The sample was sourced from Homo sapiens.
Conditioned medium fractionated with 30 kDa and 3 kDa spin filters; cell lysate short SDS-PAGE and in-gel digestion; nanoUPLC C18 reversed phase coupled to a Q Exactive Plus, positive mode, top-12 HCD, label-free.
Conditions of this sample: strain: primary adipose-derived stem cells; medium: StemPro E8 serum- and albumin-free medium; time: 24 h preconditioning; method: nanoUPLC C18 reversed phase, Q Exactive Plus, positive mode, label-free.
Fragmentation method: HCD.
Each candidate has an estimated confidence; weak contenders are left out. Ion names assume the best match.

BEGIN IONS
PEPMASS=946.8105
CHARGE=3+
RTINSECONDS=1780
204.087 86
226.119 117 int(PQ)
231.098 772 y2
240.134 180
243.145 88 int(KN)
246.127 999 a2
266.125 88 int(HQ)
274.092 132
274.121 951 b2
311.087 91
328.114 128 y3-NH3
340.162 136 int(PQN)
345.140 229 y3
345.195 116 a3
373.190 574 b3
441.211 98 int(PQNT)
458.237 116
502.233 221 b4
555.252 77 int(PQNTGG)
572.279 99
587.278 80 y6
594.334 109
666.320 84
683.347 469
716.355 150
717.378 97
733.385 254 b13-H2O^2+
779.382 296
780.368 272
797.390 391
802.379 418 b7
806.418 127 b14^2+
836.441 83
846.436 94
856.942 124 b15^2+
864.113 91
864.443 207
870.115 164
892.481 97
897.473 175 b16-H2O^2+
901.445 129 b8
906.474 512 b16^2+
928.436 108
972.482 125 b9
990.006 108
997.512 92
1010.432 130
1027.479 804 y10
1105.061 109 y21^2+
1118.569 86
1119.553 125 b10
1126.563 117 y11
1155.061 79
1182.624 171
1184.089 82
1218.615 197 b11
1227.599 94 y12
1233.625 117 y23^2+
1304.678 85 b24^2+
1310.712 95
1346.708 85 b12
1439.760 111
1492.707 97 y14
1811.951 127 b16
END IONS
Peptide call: C(cam)LVEKGDVAFVKHQTVPQNTGGKNPD, probability 99%
Theoretical neutral mass: 2837.4130 Da
Share of listed intensity explained: 66%
Species: Homo sapiens
Precursor neutral mass: 2837.410 Da
Order taken from the database: C1-L2, G6-D7, H13-Q14, P17-T20, G21-K23, P25-D26